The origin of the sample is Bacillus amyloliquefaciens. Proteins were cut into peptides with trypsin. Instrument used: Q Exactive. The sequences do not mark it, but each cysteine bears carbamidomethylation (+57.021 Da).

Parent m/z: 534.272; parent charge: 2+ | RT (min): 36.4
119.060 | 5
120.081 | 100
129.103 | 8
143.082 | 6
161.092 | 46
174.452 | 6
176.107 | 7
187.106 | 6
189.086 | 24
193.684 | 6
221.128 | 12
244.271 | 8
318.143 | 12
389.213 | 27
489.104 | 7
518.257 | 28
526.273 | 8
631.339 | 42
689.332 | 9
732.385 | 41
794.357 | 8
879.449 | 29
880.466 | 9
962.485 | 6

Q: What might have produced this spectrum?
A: TSFTLEGNAK
Assignment confidence: 99%
Other candidates: none

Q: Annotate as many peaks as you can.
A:
120.08: immonium F
161.09: a(2)
631.34: y(6)
732.39: y(7)
879.45: y(8)
518.26: y(5)
389.21: y(4)
189.09: b(2)
318.14: b(3)-H2O
129.10: y(1)-H2O

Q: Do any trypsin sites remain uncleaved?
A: It has none.

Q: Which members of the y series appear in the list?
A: y4, y5, y6, y7 and y8.

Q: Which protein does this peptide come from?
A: Uncharacterized protein (PV946_14535, A0AAP4DJ14), residues 32 to 41; it is shared, with other genes numbering 1.